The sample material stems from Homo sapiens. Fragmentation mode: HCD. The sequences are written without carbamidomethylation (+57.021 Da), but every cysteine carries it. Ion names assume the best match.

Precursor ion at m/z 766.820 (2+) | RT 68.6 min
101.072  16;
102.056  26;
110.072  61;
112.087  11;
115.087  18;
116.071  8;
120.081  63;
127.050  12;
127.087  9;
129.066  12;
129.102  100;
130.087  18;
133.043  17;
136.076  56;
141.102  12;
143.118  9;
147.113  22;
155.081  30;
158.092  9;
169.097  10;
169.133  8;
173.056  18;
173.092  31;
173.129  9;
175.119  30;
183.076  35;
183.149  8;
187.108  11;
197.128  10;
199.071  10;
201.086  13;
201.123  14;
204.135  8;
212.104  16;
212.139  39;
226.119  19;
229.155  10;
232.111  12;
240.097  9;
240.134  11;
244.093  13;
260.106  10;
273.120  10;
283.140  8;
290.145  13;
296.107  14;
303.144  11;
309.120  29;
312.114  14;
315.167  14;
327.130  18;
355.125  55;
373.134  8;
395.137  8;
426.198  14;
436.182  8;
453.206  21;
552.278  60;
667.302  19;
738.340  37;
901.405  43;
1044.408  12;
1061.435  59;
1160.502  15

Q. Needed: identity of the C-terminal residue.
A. Aspartate [D].

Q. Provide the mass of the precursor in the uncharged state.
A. 1531.625 Da, obtained as 2 × (m/z − 1.00728).

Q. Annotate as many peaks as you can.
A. 102.056 [a1], 112.087 [immonium R-NH3], 133.043 [immonium C(cam)], 136.076 [immonium Y], 173.092 [a2], 183.076 [b2-H2O], 201.086 [b2], 240.097 [b3-H2O], 244.093 [internal AGD], 273.120 [y2-NH3], 290.145 [y2], 355.125 [b4-H2O], 373.134 [b4], 395.137 [internal CYA], 436.182 [y3-NH3], 453.206 [y3], 552.278 [y4], 667.302 [y5], 738.340 [y6], 901.405 [y7], 1044.408 [y8-NH3], 1061.435 [y8], 1160.502 [y9]

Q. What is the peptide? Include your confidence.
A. EAGDVCYADVYRD
Assignment confidence: very strong, 99%
Alternatives: none in contention